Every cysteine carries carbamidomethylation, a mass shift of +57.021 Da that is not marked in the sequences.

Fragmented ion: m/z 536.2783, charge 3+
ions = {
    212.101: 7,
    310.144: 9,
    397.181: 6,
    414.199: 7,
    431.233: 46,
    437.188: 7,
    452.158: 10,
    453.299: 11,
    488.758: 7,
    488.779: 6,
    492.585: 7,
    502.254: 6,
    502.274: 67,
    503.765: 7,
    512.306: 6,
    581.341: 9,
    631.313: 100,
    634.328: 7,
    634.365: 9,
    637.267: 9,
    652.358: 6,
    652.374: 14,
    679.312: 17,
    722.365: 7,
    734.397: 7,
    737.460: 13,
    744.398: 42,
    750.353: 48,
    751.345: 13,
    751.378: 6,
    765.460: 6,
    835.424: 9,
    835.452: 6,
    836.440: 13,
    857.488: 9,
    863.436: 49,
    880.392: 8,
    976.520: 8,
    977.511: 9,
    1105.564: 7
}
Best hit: IRS[Phospho]IEALLEAGQAR
Estimated confidence: firm, 99%
Modified residues: phosphorylation on S3; Calculated mass: 1605.8240 Da; Precursor mass error: -6.8 ppm
Peak assignments:
y4 431.233
b3 437.188
b8^2 488.758
y5 502.274
b5-H3PO4 581.341
y6 631.313
b6-H3PO4 652.374
b5 679.312
y7 744.398
b6 750.353
b7-H3PO4 765.460
y8 857.488
b7 863.436
b8 976.520
b9 1105.564

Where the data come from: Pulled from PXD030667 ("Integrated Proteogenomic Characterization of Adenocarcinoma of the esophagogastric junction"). In terms of species, the sample is from Homo sapiens. Digestion protease: trypsin. MS used: autoflex.